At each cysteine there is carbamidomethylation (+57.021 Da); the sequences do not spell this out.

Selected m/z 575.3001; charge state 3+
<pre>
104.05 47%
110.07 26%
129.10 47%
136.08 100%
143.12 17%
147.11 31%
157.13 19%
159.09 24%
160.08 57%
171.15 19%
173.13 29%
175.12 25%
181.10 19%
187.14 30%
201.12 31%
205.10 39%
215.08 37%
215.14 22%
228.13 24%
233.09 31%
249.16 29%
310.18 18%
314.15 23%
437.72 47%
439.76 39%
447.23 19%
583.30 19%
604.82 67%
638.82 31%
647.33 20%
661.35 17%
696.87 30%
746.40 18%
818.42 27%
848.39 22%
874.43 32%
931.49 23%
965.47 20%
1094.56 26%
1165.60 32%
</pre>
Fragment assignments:
* 147.11 = y1 +K
* 310.18 = y2 +Y
* 447.23 = y3 +H
* 818.42 = y6 +NEK
* 931.49 = y7 +I
* 1094.56 = y8 +Y
* 1165.60 = y9 +A
* 583.30 = y9(2+)
* 647.33 = y10(2+) +Q
* 696.87 = y11(2+) +V
* 746.40 = y12(2+) +V
* 233.09 = b2 +MT
* 129.10 = y1-18
* 638.82 = y10-17(2+)
* 215.08 = b2-18
* 314.15 = b3-18
* 205.10 = a2
* 173.13 = int(TV-28)
* 201.12 = int(TV)
* 228.13 = int(VQ)
* 104.05 = immonium M
* 110.07 = immonium H
* 136.08 = immonium Y
Proposed peptide: MTVVQAYINEKHYK [99%]
Mods: none; Formula: C78H122N20O22S; Calculated mass: 1722.8763 Da; Intensity explained: 59%; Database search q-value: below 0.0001; Neutral mass: 1722.878 Da; Order not fixed by the main ion series: M1-T2, N9-K11

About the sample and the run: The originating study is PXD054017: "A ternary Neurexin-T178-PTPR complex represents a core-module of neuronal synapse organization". Organisms in this study: Mus musculus and Rattus norvegicus. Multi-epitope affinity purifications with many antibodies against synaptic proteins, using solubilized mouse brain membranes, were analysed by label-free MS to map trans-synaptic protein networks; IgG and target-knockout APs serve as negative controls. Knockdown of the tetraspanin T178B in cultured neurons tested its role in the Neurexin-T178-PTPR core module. The peptides come from proteins digested with trypsin. Precursors were fragmented using HCD.